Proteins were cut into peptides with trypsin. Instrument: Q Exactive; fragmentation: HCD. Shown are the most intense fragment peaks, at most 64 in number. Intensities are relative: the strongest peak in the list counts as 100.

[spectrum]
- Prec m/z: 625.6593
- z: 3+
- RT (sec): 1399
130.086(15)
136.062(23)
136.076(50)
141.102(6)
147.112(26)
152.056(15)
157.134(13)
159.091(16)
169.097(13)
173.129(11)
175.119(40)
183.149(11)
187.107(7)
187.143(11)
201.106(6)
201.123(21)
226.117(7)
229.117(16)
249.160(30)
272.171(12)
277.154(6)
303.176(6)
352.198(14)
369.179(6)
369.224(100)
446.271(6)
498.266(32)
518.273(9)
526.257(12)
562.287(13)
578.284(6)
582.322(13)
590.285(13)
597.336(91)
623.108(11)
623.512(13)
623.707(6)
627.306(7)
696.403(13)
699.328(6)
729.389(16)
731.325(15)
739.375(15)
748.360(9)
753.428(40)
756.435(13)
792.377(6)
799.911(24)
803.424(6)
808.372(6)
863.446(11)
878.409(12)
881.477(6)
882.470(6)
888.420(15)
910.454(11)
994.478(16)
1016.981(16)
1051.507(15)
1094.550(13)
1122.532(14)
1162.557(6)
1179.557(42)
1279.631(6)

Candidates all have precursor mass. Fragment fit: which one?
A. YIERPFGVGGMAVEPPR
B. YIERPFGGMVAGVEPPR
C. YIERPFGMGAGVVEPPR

Choice C (YIERPFGMGAGVVEPPR). Ion matches (b and y): 8 for A, 10 for B and 17 for C.

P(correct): 99%
Fragment assignments:
m/z 369.22: y3
m/z 597.34: y5
m/z 136.08: immonium Y
m/z 1179.56: b11
m/z 753.43: y7
m/z 175.12: y1
m/z 498.27: y4
m/z 249.16: a2
m/z 799.91: y15++
m/z 201.12: internal VE-CO
m/z 994.48: b8
m/z 229.12: internal VE
m/z 1051.51: b9
m/z 1122.53: b10
m/z 352.20: y3-NH3
m/z 696.40: y6
m/z 1094.55: a10
m/z 590.29: b11++
m/z 526.26: b9++
m/z 272.17: y2
m/z 863.45: b7
m/z 881.48: y9
m/z 277.15: b2